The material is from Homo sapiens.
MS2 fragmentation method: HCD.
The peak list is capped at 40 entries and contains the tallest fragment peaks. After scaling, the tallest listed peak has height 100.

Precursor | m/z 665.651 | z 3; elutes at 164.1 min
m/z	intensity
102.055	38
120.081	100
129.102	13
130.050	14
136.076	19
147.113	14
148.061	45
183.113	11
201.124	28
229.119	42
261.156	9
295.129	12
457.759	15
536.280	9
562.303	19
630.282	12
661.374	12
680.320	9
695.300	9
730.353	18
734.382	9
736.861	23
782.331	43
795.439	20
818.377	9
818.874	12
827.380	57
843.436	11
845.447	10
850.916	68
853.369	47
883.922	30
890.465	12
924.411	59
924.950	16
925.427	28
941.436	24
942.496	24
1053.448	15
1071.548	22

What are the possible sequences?
LDLPREAFEAASREDFE
Reliability: 0.90
Other possibilities: none

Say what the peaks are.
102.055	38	imm. E
120.081	100	imm. F
129.102	13	?
130.050	14	y1-H2O
136.076	19	?
147.113	14	?
148.061	45	y1
183.113	11	?
201.124	28	a2
229.119	42	b2
261.156	9	?
295.129	12	y2
457.759	15	?
536.280	9	b9^2+
562.303	19	?
630.282	12	?
661.374	12	?
680.320	9	?
695.300	9	y5
730.353	18	internal-PREAFE
734.382	9	?
736.861	23	?
782.331	43	y6
795.439	20	b7
818.377	9	y14-H2O^2+
818.874	12	y14-NH3^2+
827.380	57	y14^2+
843.436	11	?
845.447	10	?
850.916	68	b15^2+
853.369	47	y7
883.922	30	y15^2+
890.465	12	?
924.411	59	y8
924.950	16	?
925.427	28	?
941.436	24	y16^2+
942.496	24	?
1053.448	15	y9
1071.548	22	b9

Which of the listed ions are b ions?
b2, b7, b9 and b15.

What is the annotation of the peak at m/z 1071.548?
What appears at m/z 1071.548 is b9, namely the first 9 residues (LDLPREAFE), charge 1+.